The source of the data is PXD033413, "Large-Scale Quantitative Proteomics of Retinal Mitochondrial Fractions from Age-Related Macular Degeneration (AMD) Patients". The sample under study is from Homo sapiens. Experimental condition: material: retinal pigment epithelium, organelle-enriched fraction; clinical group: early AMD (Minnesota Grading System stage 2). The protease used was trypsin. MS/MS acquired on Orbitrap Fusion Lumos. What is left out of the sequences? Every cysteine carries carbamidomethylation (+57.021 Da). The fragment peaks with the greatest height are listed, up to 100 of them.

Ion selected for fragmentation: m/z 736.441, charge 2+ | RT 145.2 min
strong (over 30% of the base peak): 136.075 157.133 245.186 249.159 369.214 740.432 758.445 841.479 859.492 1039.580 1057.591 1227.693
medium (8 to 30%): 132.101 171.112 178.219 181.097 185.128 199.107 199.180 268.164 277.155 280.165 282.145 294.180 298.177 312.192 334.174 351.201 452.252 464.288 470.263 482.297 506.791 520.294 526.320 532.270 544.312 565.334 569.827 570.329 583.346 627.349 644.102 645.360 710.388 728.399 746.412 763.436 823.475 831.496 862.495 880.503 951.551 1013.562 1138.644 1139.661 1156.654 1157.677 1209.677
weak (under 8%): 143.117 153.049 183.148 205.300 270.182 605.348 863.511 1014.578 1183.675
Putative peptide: YIGPLTITPTVALI
Confidence in the match: confident, 99%
Modifications: none | Elemental formula: C71H118N14O19 | Theoretical neutral mass: 1470.8698 Da | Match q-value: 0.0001 | Protein: Solute carrier family 23 member 2 (SLC23A2, Q9UGH3) | Taxon: Homo sapiens | Measured neutral mass: 1470.867 Da | Specificity: one end was not made by the enzyme
Labelled peaks:
* 132.10 = y1
* 136.08 = imm. Y
* 143.12 = int(IG-CO)
* 157.13 = int(AL-CO)
* 171.11 = int(IG)
* 181.10 = int(TP-H2O)
* 185.13 = int(AL)
* 199.11 = int(TP)
* 245.19 = y2
* 249.16 = a2
* 268.16 = int(IGP)
* 277.16 = b2
* 280.17 = int(PTV-H2O)
* 294.18 = int(PLT-H2O)
* 298.18 = int(PTV)
* 312.19 = int(PLT)
* 334.17 = b3
* 369.21 = int(GPLT)
* 482.30 = int(PTVAL)
* 526.32 = int(PLTIT)
* 544.31 = b5
* 627.35 = b6-H2O
* 645.36 = b6
* 740.43 = b7-H2O
* 758.45 = b7
* 831.50 = a8
* 841.48 = b8-H2O
* 859.49 = b8
* 1039.58 = b10-H2O
* 1057.59 = b10
* 1138.64 = b11-H2O
* 1156.65 = b11
* 1209.68 = b12-H2O
* 1227.69 = b12